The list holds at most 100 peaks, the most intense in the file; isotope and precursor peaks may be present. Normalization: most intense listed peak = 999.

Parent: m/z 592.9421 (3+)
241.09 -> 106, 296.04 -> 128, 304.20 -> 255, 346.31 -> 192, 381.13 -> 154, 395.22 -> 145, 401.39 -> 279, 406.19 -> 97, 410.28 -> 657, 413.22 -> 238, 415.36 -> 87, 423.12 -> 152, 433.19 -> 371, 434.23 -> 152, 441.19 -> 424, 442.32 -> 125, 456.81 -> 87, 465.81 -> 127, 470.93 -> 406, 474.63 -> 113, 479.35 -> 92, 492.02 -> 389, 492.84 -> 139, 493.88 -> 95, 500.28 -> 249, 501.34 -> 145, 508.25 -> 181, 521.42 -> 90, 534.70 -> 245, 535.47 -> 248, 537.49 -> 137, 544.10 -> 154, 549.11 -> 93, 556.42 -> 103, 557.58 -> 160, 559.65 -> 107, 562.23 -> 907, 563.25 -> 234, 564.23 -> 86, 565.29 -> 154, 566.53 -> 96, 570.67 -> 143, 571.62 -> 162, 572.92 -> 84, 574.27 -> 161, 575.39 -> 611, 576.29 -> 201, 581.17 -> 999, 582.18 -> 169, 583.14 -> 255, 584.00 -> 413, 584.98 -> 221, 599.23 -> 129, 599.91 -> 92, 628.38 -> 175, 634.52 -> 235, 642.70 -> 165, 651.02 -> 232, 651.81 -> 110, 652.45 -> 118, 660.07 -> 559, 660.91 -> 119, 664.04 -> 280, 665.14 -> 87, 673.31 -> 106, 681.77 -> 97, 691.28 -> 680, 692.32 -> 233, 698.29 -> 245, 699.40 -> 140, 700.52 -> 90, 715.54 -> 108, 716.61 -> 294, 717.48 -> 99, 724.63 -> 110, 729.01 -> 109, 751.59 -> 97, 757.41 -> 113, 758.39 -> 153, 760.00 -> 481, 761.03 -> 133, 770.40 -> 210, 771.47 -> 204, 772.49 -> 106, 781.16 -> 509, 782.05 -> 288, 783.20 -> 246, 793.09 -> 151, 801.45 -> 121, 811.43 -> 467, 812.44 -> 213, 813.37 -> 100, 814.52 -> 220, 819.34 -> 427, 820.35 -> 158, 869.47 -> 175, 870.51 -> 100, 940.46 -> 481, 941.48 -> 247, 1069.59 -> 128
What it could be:
#1 EESIKELEQEEEER: very strong
Mods: none | Formula: C72H117N19O33 | Monoisotopic mass: 1775.8061 Da | Precursor error: -0.9 ppm | Matched intensity: 38% | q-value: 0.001
Annotated peaks:
241.09 → b2-18
304.20 → y2
410.28 → y6^2
415.36 → b7^2
433.19 → y3
441.19 → b4-18
442.32 → b4-18+i
470.93 → b8-18^2
562.23 → y4
563.25 → y4+i
660.07 → y10^2
673.31 → y5-18 or b11^2
691.28 → y5
692.32 → y5+i
698.29 → b6-18
699.40 → b6-18+i
716.61 → y11^2
760.00 → y12^2
811.43 → b7-18
812.44 → b7-18+i
819.34 → y6
820.35 → y6+i
940.46 → b8-18
941.48 → b8-18+i

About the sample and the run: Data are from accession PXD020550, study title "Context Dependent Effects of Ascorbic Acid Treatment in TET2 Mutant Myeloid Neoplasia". This sample is of Homo sapiens origin. The proteins were cleaved with trypsin. These are CID spectra acquired on LTQ Orbitrap Elite. Fragments were measured at unit resolution, so match them within 0.5 m/z.